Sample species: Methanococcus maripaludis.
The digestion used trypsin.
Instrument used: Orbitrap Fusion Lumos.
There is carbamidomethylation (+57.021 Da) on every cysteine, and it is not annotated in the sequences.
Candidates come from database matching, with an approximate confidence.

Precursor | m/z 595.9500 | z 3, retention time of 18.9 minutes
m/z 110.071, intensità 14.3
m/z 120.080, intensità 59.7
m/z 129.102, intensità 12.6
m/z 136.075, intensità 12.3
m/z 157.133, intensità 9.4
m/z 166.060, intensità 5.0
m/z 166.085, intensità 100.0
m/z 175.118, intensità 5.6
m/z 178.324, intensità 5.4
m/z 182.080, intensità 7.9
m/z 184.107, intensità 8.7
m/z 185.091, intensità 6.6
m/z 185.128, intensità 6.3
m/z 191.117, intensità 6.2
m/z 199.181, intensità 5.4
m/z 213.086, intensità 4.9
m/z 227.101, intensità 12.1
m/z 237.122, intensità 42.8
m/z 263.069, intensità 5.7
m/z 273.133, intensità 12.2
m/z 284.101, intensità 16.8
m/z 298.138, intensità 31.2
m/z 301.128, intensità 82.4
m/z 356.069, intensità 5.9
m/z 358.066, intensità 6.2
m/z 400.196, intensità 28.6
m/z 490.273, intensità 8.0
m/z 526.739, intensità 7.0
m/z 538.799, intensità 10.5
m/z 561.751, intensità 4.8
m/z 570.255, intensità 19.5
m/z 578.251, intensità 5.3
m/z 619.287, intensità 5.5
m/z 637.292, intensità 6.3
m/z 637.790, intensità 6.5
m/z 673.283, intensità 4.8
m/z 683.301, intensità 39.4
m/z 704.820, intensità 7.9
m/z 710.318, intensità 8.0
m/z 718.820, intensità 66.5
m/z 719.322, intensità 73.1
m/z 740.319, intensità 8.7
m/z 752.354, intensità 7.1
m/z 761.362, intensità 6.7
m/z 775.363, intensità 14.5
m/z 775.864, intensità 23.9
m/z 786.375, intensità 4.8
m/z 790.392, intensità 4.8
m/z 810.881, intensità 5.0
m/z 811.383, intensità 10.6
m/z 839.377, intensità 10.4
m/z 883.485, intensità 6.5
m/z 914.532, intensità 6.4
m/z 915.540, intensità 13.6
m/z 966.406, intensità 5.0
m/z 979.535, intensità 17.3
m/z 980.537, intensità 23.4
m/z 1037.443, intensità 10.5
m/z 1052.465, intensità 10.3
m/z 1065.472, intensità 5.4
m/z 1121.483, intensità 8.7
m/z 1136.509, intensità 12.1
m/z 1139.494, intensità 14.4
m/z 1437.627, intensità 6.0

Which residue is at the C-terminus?
F (phenylalanine).

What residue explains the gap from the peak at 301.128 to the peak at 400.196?
The observed gap, 99.068, agrees with the residue mass of valine (V), 99.068.

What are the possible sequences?
YHVGSELHESPEALAF
How sure: 99%

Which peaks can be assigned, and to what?
110.071 -> H immonium; 120.080 -> F immonium; 136.075 -> Y immonium; 157.133 -> AL-CO internal; 166.085 -> y1+; 185.091 -> SP internal; 185.128 -> AL internal; 227.101 -> PE internal; 237.122 -> y2+; 273.133 -> a2+; 298.138 -> PEA internal; 301.128 -> b2+; 400.196 -> b3+; 526.739 -> b9++; 570.255 -> b10++; 673.283 -> b6+; 683.301 -> b12++; 718.820 -> b13++; 719.322 -> b13++ M+1; 775.363 -> b14++; 775.864 -> b14++ M+1; 786.375 -> b7+; 810.881 -> b15++; 1052.465 -> b9+; 1121.483 -> b10-H2O+; 1139.494 -> b10+

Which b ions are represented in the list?
b2, b3, b6, b7, b9, b10, b12, b13, b14 and b15.

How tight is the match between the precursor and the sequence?
The theoretical value, m/z 595.9529, yields a relative error of -4.9 ppm.

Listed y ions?
y1 and y2.